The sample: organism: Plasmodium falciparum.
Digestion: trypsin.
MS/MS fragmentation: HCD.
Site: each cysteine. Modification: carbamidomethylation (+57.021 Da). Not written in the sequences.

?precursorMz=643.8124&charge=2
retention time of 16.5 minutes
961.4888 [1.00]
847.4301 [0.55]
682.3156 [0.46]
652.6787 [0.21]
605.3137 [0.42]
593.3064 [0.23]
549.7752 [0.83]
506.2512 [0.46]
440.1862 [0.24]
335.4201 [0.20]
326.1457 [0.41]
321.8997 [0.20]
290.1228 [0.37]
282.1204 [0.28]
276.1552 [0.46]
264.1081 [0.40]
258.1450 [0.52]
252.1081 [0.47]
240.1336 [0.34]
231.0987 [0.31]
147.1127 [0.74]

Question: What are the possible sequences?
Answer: STHNLEVTEEK (confidence 99%)

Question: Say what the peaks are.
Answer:
m/z 147.1127: y1
m/z 276.1552: y2
m/z 605.3137: y5
m/z 961.4888: y8
m/z 549.7752: y9²⁺
m/z 326.1457: b3
m/z 440.1862: b4
m/z 682.3156: b6
m/z 258.1450: y2-H2O
m/z 231.0987: int(TE)
m/z 252.1081: int(HN)

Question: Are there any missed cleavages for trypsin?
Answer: There are none.